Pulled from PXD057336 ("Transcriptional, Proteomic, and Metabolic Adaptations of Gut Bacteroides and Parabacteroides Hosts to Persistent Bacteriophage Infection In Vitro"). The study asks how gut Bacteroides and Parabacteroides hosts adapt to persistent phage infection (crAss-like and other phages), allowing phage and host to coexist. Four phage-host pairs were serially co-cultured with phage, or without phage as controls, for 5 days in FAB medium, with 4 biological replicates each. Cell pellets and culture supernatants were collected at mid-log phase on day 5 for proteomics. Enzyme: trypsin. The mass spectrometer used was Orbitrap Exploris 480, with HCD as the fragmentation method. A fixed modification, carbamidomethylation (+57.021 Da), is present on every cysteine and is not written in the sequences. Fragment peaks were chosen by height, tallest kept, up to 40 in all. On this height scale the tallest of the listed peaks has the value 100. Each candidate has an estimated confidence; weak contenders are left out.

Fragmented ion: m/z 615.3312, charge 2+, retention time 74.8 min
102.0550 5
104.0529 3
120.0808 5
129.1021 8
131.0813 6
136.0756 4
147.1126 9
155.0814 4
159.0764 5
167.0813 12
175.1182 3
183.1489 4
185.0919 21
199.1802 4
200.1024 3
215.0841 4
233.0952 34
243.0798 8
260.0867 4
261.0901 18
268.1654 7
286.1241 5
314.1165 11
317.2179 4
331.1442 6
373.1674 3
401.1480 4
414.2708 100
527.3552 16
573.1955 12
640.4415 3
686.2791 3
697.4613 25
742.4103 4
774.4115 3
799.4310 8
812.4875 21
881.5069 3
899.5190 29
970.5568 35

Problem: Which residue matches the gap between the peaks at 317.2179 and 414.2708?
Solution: Peak-to-peak difference 97.0529; matches proline (P), residue mass 97.0528.

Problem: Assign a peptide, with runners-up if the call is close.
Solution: EMASNGLIPGIK
Est. probability: 99%

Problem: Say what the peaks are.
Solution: 102.0550 a1 | 104.0529 imm. M | 129.1021 y1-H2O | 131.0813 internal AS-CO | 147.1126 y1 | 155.0814 internal PG | 159.0764 internal AS | 233.0952 a2 | 243.0798 b2-H2O | 261.0901 b2 | 268.1654 internal IPG | 314.1165 b3-H2O | 317.2179 y3 | 401.1480 b4-H2O | 414.2708 y4 | 527.3552 y5 | 573.1955 b6-NH3 | 640.4415 y6 | 686.2791 b7-NH3 | 697.4613 y7 | 881.5069 y9-NH3

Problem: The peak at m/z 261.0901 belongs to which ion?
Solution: That's b2 at m/z 261.0901, in other words the first 2 residues (EM), charge 1+.

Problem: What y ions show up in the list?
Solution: y1, y3, y4, y5, y6 and y7.

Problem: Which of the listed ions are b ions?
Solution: b2.